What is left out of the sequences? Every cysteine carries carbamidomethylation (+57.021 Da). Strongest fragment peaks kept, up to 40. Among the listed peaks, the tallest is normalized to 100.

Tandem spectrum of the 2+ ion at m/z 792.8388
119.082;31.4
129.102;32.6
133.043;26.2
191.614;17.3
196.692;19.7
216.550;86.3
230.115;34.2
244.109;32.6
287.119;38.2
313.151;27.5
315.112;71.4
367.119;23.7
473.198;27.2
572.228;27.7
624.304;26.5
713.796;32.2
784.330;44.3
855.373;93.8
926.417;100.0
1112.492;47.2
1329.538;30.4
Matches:
1. SAPGCWAACTNFSR (0.99)
Chemical formula: C66H97N21O21S2
Theoretical neutral mass: 1583.6609 Da
Precursor error: +1.3 ppm
Backbone bonds with an ion: 8 of 13
Organism: Homo sapiens
Order taken from the database: S1-A2, T10-R14
Peaks accounted for:
624.304  y5
784.330  y6
855.373  y7
926.417  y8
1112.492  y9
1329.538  y11
713.796  y12++
313.151  b4
315.112  internal PGC
572.228  internal PGCWA
133.043  immonium C(cam)

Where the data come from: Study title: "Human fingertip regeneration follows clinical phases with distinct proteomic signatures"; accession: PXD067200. Sample: Homo sapiens. Digestion: trypsin. Which instrument? Q Exactive HF.